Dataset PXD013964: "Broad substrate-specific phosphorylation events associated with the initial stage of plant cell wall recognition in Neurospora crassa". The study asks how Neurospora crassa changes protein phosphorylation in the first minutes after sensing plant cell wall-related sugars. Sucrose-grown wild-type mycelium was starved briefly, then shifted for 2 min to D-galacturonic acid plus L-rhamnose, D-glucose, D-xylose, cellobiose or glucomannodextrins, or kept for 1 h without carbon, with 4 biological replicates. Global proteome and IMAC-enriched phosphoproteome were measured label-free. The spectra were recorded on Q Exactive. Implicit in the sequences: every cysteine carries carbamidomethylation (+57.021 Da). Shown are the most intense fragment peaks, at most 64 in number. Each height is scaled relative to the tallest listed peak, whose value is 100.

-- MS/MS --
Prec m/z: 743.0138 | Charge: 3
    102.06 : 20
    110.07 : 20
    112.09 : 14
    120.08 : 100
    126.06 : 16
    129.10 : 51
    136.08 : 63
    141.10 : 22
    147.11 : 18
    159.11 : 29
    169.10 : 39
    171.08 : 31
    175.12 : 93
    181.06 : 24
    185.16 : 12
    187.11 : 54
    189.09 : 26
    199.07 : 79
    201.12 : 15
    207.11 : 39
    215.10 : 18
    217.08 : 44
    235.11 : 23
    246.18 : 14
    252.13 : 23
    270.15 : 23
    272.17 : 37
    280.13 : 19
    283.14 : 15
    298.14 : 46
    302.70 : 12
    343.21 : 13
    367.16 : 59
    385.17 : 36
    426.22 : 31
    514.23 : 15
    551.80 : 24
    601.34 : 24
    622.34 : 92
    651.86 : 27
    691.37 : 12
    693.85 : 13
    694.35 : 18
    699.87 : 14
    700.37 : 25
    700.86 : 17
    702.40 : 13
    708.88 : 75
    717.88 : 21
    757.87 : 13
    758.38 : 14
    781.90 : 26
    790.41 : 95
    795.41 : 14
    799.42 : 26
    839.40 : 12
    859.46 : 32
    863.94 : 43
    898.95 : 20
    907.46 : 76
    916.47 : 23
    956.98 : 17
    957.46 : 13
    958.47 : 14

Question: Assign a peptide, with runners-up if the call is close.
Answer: ESVSFYNTVSRPAS[Phospho]PVGGHR (0.99)

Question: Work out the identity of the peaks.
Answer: 102.06 -> a1, 110.07 -> immonium H, 112.09 -> immonium R-NH3, 120.08 -> immonium F, 136.08 -> immonium Y, 141.10 -> internal PA-CO, 159.11 -> internal SV-CO, 169.10 -> internal PA, 175.12 -> y1, 187.11 -> internal SV, 189.09 -> a2, 199.07 -> b2-H2O, 201.12 -> internal TV, 207.11 -> internal SF-CO, 217.08 -> b2, 235.11 -> internal SF, 298.14 -> b3-H2O, 343.21 -> internal VSR, 385.17 -> b4-H2O, 426.22 -> y4, 551.80 -> y11-H3PO4^2, 601.34 -> y12-H3PO4^2, 622.34 -> y6, 651.86 -> y13-H3PO4^2, 691.37 -> y7-H3PO4, 700.86 -> y13^2, 708.88 -> y14-H3PO4^2, 757.87 -> y14^2, 758.38 -> y14^2 isotope, 790.41 -> y15-H3PO4^2, 839.40 -> y15^2, 859.46 -> y9-H3PO4, 863.94 -> y16-H3PO4^2, 907.46 -> y17-H3PO4^2, 956.98 -> y18-H3PO4^2, 957.46 -> y9, 958.47 -> y9 isotope

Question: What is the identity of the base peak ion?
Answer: The peak at m/z 120.08 is the ion immonium F, which here means the immonium ion of phenylalanine.

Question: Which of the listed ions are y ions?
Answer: y1, y4, y6, y9, y13, y14 and y15.